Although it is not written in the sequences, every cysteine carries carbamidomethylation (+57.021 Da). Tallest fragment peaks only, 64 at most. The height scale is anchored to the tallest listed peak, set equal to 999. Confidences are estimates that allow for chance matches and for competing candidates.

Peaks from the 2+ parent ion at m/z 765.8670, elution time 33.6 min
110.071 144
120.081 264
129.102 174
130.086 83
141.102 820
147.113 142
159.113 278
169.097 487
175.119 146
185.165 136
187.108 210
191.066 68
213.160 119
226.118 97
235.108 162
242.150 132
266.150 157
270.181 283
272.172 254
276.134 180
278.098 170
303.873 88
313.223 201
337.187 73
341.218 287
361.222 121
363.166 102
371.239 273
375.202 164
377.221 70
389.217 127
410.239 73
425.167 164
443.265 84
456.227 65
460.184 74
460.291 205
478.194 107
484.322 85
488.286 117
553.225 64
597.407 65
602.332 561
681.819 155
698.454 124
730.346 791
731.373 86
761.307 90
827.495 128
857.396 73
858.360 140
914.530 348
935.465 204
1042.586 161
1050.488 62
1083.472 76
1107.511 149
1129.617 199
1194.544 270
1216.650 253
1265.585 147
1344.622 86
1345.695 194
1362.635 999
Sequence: APPASGDGFEPQMVK
Assignment confidence: 99%
Modified residues: none
Chemical formula: C67H103N17O22S
Monoisotopic mass: 1529.7184 Da
Mass error: +0.7 ppm
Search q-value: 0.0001
Measured neutral mass: 1529.719 Da
Peaks accounted for:
  1362.635 y13
  141.102 a2
  730.346 y14^2
  602.332 y5
  169.097 b2
  1194.544 y11
  120.081 imm. F
  935.465 y8
  129.102 y1-H2O
  266.150 b3
  681.819 y13^2
  1107.511 y10
  1265.585 y12
  147.113 y1
  226.118 int PQ
  1344.622 y13-H2O
  731.373 y6
  130.086 y1-NH3
  337.187 b4
  377.221 y3
  456.227 int PQMV
  1050.488 y9
Further peaks fit a co-eluting peptide: SVESSQSETLIVPR (2+), giving y1 175.119, b2 187.108, y2 272.172, y3 371.239, y4 484.322, y5 597.407, y6 698.454, y7 827.495, y8 914.530, y9 1042.586, y10 1129.617, y11 1216.650, y12 1345.695

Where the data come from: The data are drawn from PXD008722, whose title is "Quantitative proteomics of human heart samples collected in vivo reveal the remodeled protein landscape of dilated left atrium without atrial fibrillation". Species of origin: Homo sapiens. Sample conditions: material: right atrium biopsy; clinical group: mitral valve regurgitation; fraction: 10. Protease for the digest: trypsin. Run on Q Exactive, fragmented with HCD.